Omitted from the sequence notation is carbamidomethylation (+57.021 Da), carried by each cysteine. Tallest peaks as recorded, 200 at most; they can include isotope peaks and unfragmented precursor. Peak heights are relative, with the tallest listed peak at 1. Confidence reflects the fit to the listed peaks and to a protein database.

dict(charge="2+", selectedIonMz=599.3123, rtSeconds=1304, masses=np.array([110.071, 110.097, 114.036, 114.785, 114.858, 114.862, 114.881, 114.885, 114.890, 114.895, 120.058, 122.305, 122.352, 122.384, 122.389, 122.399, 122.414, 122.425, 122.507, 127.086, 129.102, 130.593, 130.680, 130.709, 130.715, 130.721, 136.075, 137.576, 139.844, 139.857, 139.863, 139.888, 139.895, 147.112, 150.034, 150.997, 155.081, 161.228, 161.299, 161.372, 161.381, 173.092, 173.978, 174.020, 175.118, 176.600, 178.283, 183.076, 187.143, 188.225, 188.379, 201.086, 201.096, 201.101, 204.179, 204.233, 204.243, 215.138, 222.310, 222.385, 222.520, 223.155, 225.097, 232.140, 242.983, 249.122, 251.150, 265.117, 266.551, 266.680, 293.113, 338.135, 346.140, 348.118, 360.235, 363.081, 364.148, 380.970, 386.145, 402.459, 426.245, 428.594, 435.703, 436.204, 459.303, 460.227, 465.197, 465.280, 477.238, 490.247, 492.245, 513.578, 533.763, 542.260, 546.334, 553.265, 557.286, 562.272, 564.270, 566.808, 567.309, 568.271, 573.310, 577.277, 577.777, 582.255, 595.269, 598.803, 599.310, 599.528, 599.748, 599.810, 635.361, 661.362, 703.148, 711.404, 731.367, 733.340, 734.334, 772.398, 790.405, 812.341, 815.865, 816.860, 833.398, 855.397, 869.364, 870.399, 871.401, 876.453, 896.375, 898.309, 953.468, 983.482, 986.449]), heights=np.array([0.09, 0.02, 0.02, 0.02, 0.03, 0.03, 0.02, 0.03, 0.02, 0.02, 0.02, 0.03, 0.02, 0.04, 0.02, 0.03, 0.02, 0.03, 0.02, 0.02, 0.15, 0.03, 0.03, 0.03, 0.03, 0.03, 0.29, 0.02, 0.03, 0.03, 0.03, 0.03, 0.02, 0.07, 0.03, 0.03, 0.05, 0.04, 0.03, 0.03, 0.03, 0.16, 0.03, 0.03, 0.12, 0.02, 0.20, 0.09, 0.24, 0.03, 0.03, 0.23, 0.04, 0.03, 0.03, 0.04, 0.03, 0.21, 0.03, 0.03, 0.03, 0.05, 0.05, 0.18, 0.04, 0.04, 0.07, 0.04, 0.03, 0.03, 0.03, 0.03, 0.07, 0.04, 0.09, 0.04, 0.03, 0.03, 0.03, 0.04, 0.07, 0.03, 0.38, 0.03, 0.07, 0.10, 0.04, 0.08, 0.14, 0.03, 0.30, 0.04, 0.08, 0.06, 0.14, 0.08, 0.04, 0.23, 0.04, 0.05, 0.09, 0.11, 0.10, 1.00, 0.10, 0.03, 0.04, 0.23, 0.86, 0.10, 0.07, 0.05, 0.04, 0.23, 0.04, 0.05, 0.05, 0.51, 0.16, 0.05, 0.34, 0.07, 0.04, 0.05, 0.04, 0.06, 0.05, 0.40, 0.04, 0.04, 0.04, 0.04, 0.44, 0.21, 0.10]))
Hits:
#1 TIIHCLNGGGR | high
Modifications: only the fixed ones
Precursor mass error: +1.4 ppm
Explained intensity: 32%
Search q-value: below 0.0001
From protein: Receptor-type tyrosine-protein phosphatase kappa (PTPRK, Q15262)
Organism: Homo sapiens
Peak annotations:
- imm(H), 110.071
- y1, 175.118
- a2, 187.143
- b2, 215.138
- y2, 232.140
- y8^2+, 435.703
- y8^2+ M+1, 436.204
- y5, 460.227
- b4, 465.280
- y9^2+, 492.245
- y6, 573.310
- p^2+, 599.310
- p^2+ M+1, 599.810
- y7, 733.340
- y8, 870.399
- y8 M+1, 871.401
- y9, 983.482

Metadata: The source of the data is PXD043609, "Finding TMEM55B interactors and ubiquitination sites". The biological material was derived from Homo sapiens. Recorded for this sample: strain: U2OS; material: cells; genotype: overexpression of TMEM55B-GFP; extract: GFP immunoprecipitation, gel bands. Protein cleavage by trypsin. The mass spectrometer used was Orbitrap Fusion Lumos, with HCD as the fragmentation method.